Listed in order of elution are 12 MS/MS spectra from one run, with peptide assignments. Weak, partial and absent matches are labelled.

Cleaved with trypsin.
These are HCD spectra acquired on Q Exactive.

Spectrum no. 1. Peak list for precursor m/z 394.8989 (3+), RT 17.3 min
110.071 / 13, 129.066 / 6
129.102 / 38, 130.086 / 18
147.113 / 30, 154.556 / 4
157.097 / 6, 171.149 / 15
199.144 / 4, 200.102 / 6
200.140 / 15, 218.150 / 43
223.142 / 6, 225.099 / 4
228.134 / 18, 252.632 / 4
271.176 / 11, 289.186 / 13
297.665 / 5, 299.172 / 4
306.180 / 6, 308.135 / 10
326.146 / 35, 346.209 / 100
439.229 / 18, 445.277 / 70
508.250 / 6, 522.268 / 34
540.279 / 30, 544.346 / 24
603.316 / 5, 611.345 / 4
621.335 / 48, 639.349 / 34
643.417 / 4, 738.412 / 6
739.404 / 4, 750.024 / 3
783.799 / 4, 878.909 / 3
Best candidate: TSHITVVVGAAK
P(correct): 99%
Other contenders: none
Calculated mass: 1181.6768 Da
Identified fragments:
346.209 y4
445.277 y5
621.335 b6-18
218.150 y2
129.102 y1-18
326.146 b3
522.268 b5-18
639.349 b6
147.113 y1
540.279 b5
544.346 y6
228.134 internal VGA
439.229 b4
130.086 y1-17
171.149 internal VV-28
200.140 y2-18
289.186 y3
110.071 imm H
271.176 y3-18
308.135 b3-18
738.412 b7
223.142 y5^2+
200.102 internal GAA
157.097 internal VG
129.066 internal GA
299.172 internal VGAA
225.099 internal SH
643.417 y7
199.144 internal VV

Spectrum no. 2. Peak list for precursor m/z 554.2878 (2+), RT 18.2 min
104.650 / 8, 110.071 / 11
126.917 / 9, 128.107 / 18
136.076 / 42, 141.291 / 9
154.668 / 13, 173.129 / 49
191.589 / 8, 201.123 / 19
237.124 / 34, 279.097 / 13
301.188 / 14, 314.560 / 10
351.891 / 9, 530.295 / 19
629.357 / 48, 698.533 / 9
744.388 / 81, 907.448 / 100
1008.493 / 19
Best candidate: VTYDVTQGPK
P(correct): 99%
Other contenders: none
Calculated mass: 1106.5608 Da
Identified fragments:
907.448 y8
744.388 y7
173.129 a2
629.357 y6
136.076 imm Y
530.295 y5
201.123 b2
1008.493 y9
301.188 y3
279.097 internal YD

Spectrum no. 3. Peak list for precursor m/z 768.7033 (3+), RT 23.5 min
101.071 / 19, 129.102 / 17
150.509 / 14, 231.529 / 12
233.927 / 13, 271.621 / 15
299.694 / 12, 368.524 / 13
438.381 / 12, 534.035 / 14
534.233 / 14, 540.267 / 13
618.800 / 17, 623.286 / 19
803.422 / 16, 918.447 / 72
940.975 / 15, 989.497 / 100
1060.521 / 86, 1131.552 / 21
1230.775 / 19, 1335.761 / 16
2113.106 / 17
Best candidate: EAADKTAAASEQAAADTQQALDK
P(correct): 60%
Other contenders: none
Identified fragments:
1060.521 y10
918.447 y8
1131.552 y11
101.071 imm Q
129.102 y1-18
803.422 y7

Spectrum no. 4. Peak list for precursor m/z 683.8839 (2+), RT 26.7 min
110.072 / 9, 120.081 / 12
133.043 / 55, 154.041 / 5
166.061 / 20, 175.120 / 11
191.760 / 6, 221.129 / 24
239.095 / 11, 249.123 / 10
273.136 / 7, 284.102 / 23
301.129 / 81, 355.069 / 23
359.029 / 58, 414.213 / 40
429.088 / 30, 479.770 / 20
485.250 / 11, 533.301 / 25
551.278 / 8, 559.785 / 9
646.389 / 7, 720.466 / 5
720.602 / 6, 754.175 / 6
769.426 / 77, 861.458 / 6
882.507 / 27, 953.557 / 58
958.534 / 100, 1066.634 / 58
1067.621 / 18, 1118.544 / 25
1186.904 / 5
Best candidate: YHLALPNNVAVR
P(correct): 90%
Other contenders: none
Calculated mass: 1365.7517 Da
Identified fragments:
301.129 b2
769.426 y7
1066.634 y10
953.557 y9
414.213 b3
882.507 y8
485.250 b4
175.120 y1
110.072 imm H
273.136 a2

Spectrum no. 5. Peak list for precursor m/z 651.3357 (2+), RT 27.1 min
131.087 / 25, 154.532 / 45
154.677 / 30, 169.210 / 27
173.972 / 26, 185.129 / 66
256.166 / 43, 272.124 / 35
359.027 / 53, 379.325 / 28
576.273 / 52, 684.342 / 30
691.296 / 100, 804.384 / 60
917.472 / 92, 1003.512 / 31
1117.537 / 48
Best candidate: LAAELIDASENR
P(correct): 99%
Other contenders: none
Calculated mass: 1300.6623 Da
Identified fragments:
691.296 y6
917.472 y8
185.129 b2
804.384 y7
576.273 y5
1117.537 y10
256.166 b3
272.124 internal AAE

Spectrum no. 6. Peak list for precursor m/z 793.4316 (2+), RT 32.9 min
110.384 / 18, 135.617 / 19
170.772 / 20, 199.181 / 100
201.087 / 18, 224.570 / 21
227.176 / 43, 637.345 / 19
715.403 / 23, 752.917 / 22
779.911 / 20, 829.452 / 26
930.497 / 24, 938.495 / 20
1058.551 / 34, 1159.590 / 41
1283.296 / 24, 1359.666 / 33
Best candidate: LIAETGATNLQDALR
P(correct): 90%
Other contenders: none
Calculated mass: 1584.8471 Da
Identified fragments:
199.181 a2
227.176 b2
1159.590 y11
1058.551 y10
1359.666 y13
829.452 y7
930.497 y8
715.403 y6
201.087 internal AE

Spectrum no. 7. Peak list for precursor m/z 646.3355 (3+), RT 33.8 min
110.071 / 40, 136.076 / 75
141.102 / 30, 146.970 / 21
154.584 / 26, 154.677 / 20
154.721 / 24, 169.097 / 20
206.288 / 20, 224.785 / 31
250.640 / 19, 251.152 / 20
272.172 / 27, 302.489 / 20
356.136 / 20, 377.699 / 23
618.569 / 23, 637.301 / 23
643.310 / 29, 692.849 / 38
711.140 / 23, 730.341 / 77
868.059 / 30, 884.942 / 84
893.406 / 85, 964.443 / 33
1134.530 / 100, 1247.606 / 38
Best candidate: APGDVIHLGLAYSQENPR
P(correct): 90%
Other contenders: none
Calculated mass: 1935.9803 Da
Identified fragments:
1134.530 y10
893.406 y7
884.942 y16^2+
730.341 y6
136.076 imm Y
110.071 imm H
692.849 y12^2+
1247.606 y11
964.443 y8
141.102 a2
643.310 y5
272.172 y2
169.097 b2

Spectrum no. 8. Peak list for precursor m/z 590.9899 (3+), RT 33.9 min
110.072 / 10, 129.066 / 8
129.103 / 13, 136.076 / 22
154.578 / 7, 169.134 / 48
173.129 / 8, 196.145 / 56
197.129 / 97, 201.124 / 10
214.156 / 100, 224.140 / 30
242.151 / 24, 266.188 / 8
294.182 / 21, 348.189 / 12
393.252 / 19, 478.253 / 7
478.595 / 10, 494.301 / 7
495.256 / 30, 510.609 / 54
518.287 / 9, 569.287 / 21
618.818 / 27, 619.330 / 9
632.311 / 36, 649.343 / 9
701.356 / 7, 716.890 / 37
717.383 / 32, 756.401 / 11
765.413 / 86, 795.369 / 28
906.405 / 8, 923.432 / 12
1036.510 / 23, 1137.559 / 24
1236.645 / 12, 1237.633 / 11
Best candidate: QLPPVVTLQYHFNSK
P(correct): 99%
Other contenders: none
Calculated mass: 1769.9465 Da
Identified fragments:
214.156 a2
197.129 internal PV
765.413 y13^2+
510.609 y13^3+
169.134 internal PV-28
716.890 y12^2+
632.311 y5
224.140 b2-18
495.256 y4
795.369 y6
618.818 y10^2+
1137.559 y9
242.151 b2
1036.510 y8
136.076 imm Y
569.287 y9^2+
294.182 internal PPV
393.252 internal PPVV
129.103 y1-18
348.189 y3
923.432 y7
1236.645 y10
756.401 y13-18^2+
201.124 internal VT
110.072 imm H
518.287 b5-17
173.129 internal VT-28
906.405 y7-17

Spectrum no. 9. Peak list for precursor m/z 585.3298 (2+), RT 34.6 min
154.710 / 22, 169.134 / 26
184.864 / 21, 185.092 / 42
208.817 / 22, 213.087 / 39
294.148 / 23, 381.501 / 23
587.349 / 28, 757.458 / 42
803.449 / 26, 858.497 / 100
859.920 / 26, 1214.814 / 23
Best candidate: DPVTGIVNNLK
P(correct): 90%
Other contenders: none
Calculated mass: 1168.6452 Da
Identified fragments:
858.497 y8
185.092 a2
757.458 y7
213.087 b2
587.349 y5
294.148 b3-18

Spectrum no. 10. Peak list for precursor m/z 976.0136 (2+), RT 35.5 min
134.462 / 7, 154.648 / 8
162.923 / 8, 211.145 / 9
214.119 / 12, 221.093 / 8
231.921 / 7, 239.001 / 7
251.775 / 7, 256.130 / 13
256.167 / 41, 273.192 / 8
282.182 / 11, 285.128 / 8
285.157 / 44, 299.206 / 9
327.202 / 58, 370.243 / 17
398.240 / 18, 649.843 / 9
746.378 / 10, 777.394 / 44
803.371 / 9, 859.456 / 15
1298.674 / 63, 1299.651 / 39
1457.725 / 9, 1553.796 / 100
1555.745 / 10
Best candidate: LAAAAPSAPNIDIGITQGDR
P(correct): 90%
Other contenders: none
Calculated mass: 1950.0171 Da
Identified fragments:
1553.796 y15
1298.674 y12
327.202 b4
285.157 internal AAAA
777.394 y15^2+
256.167 b3
398.240 b5
370.243 a5
859.456 y8
256.130 internal APS
214.119 internal AAA
746.378 y7
649.843 y12^2+
299.206 a4

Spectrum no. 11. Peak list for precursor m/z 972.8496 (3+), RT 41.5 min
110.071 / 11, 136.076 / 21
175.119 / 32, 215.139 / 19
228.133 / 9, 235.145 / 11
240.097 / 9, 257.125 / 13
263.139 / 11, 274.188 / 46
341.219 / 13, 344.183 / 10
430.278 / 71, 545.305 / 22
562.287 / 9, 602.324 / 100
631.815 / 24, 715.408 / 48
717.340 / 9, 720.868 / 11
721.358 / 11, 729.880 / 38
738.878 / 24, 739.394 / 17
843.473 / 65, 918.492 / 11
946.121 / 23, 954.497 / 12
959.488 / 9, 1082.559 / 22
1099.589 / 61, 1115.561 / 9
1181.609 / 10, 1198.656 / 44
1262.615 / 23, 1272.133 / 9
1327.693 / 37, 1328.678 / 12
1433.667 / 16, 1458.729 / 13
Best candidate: VYDALKVENTEITLEVQQQLGDGVVR
P(correct): 99%
Other contenders: none
Calculated mass: 2915.5240 Da
Identified fragments:
602.324 y6
430.278 y4
843.473 y8
1099.589 y10
715.408 y7
274.188 y2
1198.656 y11
729.880 b13-18^2+
1327.693 y12
175.119 y1
738.878 b13^2+
631.815 b11^2+
1262.615 b11
545.305 y5
1082.559 y10-17
136.076 imm Y
215.139 internal IT
257.125 internal QQ
1458.729 b13-18
954.497 y9-17
263.139 b2
918.492 b8
235.145 a2
344.183 internal TEI
228.133 internal VQ
1115.561 b10-18
562.287 b5

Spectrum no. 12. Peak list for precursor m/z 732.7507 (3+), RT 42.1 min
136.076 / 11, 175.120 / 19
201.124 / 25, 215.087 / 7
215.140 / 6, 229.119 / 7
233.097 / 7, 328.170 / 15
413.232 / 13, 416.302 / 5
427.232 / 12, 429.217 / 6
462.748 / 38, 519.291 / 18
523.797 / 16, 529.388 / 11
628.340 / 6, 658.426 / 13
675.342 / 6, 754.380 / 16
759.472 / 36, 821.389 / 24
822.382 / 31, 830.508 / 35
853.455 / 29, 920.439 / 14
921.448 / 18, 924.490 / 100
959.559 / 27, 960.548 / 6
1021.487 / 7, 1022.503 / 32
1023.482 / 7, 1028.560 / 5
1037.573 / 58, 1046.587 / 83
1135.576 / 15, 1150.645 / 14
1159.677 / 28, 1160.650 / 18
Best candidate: SNLRPDAVAILSEATEILKR
P(correct): 99%
Other contenders: none
Calculated mass: 2195.2274 Da
Identified fragments:
924.490 b9
1046.587 y9
1037.573 b10
462.748 b9^2+
759.472 y6
830.508 y7
853.455 b8
1159.677 y10
959.559 y8
201.124 internal LS
175.120 y1
519.291 b10^2+
754.380 b7
523.797 y9^2+
1150.645 b11
658.426 y5
427.232 b8^2+
529.388 y4
416.302 y3
1028.560 y9-18